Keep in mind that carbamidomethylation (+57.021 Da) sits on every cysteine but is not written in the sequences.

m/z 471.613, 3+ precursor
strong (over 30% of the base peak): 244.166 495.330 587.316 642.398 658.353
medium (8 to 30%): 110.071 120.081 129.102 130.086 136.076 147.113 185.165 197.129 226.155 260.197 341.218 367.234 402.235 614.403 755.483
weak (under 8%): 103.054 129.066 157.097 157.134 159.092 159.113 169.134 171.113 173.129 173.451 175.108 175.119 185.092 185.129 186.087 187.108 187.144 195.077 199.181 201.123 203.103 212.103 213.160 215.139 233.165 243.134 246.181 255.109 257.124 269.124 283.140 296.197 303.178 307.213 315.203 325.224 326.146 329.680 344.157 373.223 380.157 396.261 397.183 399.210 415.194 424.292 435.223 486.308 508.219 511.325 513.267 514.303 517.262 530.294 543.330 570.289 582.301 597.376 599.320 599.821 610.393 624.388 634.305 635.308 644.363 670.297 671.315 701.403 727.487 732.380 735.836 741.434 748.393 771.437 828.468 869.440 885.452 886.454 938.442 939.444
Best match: KPVVAFIAGQSAPK
Probability correct: 99%
Mods: none
Monoisotopic mass: 1411.8187 Da
Share of listed intensity explained: 69%
Bonds covered: 12 of 13
Observed mass: 1411.817 Da
Order taken from the database: K1-P2
Ions assigned: {"120.081": "imm F", "129.066": "int(AG)", "129.102": "y1-H2O", "130.086": "y1-NH3", "147.113": "y1", "157.134": "int(IA-CO)", "169.134": "int(PV-CO)", "171.113": "int(VA)", "185.129": "int(IA)", "186.087": "int(GQ)", "197.129": "int(PV)", "226.155": "b2", "244.166": "y2", "257.124": "int(AGQ)", "296.197": "int(PVV)", "307.213": "b3-H2O", "315.203": "y3", "325.224": "b3", "329.680": "y7^2", "344.157": "int(AGQS)", "367.234": "int(PVVA)", "402.235": "y4", "424.292": "b4", "495.330": "b5", "513.267": "y5-NH3", "514.303": "int(PVVAF)", "530.294": "y5", "570.289": "y6-NH3", "587.316": "y6", "614.403": "a6", "624.388": "b6-H2O", "642.398": "b6", "658.353": "y7", "727.487": "a7", "755.483": "b7", "771.437": "y8"}

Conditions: Organisms in this study: Sulfurospirillum multivorans and Sulfurospirillum cavolei NBRC 109482. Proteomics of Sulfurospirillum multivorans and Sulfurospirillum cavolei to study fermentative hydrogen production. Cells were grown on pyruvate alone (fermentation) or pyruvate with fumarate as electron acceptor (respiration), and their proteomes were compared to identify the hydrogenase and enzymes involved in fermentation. Experimental condition: material: cells; extract: crude extract, short SDS gel cleanup. The protease used was trypsin. Instrument: Orbitrap Fusion, HCD.